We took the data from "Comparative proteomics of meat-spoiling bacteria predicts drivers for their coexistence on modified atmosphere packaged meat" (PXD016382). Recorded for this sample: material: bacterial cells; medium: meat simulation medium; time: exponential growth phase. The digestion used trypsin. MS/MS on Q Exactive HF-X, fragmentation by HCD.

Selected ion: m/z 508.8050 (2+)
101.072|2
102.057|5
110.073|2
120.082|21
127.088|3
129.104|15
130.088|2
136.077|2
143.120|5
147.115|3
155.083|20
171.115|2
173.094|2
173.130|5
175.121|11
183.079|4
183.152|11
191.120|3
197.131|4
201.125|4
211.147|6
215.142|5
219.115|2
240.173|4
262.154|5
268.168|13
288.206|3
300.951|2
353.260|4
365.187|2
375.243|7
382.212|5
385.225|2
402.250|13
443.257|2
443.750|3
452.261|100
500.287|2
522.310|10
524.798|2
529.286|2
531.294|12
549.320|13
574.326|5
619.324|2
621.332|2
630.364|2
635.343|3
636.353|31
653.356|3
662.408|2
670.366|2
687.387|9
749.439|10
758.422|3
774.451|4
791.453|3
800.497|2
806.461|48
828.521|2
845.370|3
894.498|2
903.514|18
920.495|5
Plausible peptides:
#1 LPGINFISR (0.99)
Modified residues: none | Theoretical neutral mass: 1015.5815 Da | Precursor error: +13.7 ppm | Matched intensity: 69% | Bonds covered: 8 of 8 | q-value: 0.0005 | Measured neutral mass: 1015.595 Da | Order not shown by the fragments: none
Fragment annotation:
y1 +R: 175.121
y2 +S: 262.154
y3 +I: 375.243
y4 +F: 522.310
y5 +N: 636.353
y6 +I: 749.439
y7 +G: 806.461
y8 +P: 903.514
y8++: 452.261
b2 +LP: 211.147
b3 +G: 268.168
y5-NH3: 619.324
y8-H2O++: 443.257
y8-NH3++: 443.750
a2: 183.152
a3: 240.173
precursor-NH3++: 500.287
internal PG-CO: 127.088
internal GI-CO: 143.120
internal PG: 155.083
internal GI: 171.115
internal IS-CO: 173.130
internal IS: 201.125
internal PGIN: 382.212
internal PGINF: 529.286
imm F: 120.082